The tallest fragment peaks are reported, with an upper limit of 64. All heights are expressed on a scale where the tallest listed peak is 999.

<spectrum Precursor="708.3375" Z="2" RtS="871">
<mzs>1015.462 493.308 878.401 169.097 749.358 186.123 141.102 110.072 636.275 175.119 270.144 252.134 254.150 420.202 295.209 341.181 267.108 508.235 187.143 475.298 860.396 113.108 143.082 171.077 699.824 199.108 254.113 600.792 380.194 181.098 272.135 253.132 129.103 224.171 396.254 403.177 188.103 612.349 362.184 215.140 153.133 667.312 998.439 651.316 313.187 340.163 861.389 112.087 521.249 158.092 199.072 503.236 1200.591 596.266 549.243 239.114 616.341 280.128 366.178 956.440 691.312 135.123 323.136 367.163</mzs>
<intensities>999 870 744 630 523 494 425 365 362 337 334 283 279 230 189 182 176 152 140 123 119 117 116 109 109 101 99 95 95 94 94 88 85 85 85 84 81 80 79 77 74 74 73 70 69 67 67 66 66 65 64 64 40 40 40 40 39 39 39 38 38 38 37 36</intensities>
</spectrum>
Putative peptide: NTK[Carbamidomethyl]HEISEMNR
Conf.: probable
Explained intensity: 48% | Bonds covered: 9 of 10 | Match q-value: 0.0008 | Organism: Homo sapiens | Precursor neutral mass: 1414.660 Da
Fragment assignments:
175.119	y1
420.202	y3
549.243	y4
636.275	y5
749.358	y6
878.401	y7
1015.462	y8
508.235	y8 2+
600.792	y9 2+
651.316	y10 2+
667.312	b5
158.092	y1-NH3
272.135	y2-NH3
403.177	y3-NH3
366.178	y6-H2O 2+
860.396	y7-H2O
998.439	y8-NH3
199.072	b2-NH3
521.249	b4-NH3
188.103	a2
699.824	precursor-NH3 2+
239.114	int. HE-CO
267.108	int. HE
362.184	int. HEI-H2O
380.194	int. HEI
110.072	H immonium
112.087	R-NH3 immonium

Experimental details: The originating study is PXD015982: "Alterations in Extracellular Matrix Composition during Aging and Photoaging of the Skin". The sample is from Homo sapiens. The study examines how intrinsic aging and photoaging change the proteomic composition of the human dermal extracellular matrix. Skin from six donors in two groups (likely young and aged) was sampled at the hip, the inner arm (sun-protected) and the forearm (sun-exposed). Each sample was split into sequential cellular, soluble ECM and insoluble ECM fractions, which were analysed separately. Recorded for this sample: material: skin, inner arm (sun-protected). Proteins were cut into peptides with trypsin. The peptides were measured on LTQ Orbitrap Velos.